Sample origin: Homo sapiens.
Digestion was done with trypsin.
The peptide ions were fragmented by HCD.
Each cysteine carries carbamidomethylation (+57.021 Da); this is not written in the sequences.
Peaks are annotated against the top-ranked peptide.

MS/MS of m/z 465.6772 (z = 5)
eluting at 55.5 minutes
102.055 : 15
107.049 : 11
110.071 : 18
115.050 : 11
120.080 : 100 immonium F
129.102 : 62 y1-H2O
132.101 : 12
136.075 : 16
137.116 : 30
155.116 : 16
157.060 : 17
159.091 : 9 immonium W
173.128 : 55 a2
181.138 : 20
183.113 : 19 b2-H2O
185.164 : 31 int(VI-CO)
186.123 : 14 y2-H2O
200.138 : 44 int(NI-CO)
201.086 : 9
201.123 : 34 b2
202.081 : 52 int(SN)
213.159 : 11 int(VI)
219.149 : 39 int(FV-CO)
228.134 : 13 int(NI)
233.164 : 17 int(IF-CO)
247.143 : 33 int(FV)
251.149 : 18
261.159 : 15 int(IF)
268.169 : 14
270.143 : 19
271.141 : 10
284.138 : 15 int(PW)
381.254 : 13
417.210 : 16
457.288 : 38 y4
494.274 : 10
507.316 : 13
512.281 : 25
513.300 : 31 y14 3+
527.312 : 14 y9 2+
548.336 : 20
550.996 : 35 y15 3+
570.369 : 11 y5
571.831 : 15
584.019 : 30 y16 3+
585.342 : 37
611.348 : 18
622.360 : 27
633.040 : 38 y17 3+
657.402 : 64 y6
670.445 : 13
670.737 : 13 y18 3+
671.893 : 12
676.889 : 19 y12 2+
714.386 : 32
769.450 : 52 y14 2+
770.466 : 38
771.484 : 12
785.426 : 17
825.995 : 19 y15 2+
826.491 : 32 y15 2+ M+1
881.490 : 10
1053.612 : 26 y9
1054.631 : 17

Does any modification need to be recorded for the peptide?
The answer is no.

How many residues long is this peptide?
Peptide length = 21 residues.

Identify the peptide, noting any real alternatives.
LSNIFVIGKGNKPWISLPRGK
ID confidence: 99%

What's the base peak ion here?
m/z: 120.080 | Ion: immonium F | Description: the immonium ion of phenylalanine

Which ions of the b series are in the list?
b2.